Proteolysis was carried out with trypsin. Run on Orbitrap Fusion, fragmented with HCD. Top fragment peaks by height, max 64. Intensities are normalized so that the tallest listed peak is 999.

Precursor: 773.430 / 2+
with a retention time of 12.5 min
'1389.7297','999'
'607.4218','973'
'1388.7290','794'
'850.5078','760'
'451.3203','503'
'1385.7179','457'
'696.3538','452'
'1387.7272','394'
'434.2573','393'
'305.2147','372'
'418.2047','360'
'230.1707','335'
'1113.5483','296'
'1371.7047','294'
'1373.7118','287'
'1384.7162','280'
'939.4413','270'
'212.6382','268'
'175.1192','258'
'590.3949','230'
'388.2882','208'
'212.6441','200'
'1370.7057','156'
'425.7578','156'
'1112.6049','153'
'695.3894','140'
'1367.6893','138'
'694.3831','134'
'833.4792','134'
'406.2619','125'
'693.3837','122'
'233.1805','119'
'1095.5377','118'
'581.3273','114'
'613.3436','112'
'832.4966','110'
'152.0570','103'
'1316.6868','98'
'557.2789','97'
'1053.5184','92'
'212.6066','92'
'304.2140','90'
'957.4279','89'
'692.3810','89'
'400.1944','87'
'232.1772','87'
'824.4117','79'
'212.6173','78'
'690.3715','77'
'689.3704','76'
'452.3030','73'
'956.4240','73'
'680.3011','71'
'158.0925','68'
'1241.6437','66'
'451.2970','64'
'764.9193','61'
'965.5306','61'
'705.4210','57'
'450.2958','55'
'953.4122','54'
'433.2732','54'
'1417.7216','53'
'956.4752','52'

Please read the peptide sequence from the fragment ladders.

The precursor's neutral mass is 1544.845 Da, given m/z 773.430 and charge 2+.

y ions, from the C-terminus, starting at water plus a proton (19.018):
y1 451.3203: +432.3025 = K(+304.21)
y2 607.4218: +156.1015 = R
y4 850.5078: +243.0860 = perhaps D + Q, or E + N, or G + W (order unknown)
y5 965.5306: +115.0228 = D
y6 1112.6049: +147.0743 = F
Interval from the last y ion to the full peptide (MH+): 433.25 = E with the terminal +304.21

Start at 1.007 (a proton) and follow the b series from the N-terminus:
b1 434.2573: +433.2500 = E with the terminal +304.21
b2 581.3273: +147.0700 = F
b3 696.3538: +115.0265 = D
b4 824.4117: +128.0579 = Q
b5 939.4413: +115.0296 = D
b6 1095.5377: +156.0964 = R
The gap from the last b ion to the whole peptide (MH+, less water) is 432.30, which corresponds to K(+304.21)

Sequence matched: (tmtpro)-EFDQDRK(tmtpro) (theoretical mass 1544.844 Da).

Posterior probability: 99%
Peaks accounted for: 305.21 tag ion | 400.19 internal QDR | 406.26 a1 | 425.76 y4^2+ | 434.26 b1 | 451.32 y1 | 581.33 b2 | 590.39 y2-NH3 | 607.42 y2 | 696.35 b3 | 705.42 y3-NH3 | 764.92 precursor-NH3^2+ | 824.41 b4 | 832.50 y4-H2O | 833.48 y4-NH3 | 850.51 y4 | 939.44 b5 | 965.53 y5 | 1095.54 b6 | 1112.60 y6